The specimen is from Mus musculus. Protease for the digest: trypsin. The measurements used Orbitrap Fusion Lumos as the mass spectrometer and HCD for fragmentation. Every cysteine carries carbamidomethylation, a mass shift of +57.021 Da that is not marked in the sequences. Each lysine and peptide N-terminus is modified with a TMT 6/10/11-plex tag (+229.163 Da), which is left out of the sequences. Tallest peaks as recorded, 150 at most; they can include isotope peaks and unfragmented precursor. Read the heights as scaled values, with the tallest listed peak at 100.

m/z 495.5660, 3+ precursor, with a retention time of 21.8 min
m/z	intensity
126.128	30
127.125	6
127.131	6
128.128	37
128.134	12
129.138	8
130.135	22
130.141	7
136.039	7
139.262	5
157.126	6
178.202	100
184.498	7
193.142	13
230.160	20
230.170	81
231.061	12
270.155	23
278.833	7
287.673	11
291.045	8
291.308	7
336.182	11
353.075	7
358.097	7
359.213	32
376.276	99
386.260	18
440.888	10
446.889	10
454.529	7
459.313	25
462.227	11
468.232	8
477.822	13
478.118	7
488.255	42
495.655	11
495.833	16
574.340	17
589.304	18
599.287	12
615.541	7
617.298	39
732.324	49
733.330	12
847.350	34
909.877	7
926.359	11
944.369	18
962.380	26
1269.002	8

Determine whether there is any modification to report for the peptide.
Yes, the peptide has oxidation on M7.

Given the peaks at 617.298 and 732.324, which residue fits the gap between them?
A gap of 115.026 fits aspartate (D), residue mass 115.027.

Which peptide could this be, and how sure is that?
EEEDDDM[Oxidation]K
Match confidence: very high, 99%
Alternatives: nothing close

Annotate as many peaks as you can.
126.128: reporter | 127.125: reporter | 127.131: reporter | 128.128: reporter | 128.134: reporter | 129.138: reporter | 130.135: reporter | 130.141: reporter | 230.170: intact tag | 231.061: int DD | 359.213: b1 | 376.276: y1 | 459.313: y2-CH4SO | 488.255: b2 | 574.340: y3-CH4SO | 589.304: a3 | 599.287: b3-H2O | 617.298: b3 | 732.324: b4 | 733.330: b4 M+1 | 847.350: b5 | 944.369: b6-H2O | 962.380: b6

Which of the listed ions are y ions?
y1.

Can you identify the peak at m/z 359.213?
What appears at m/z 359.213 is b1, namely the first residue (E), charge 1+.

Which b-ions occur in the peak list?
b1, b2, b3, b4, b5 and b6.

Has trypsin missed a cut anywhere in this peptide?
No site was missed.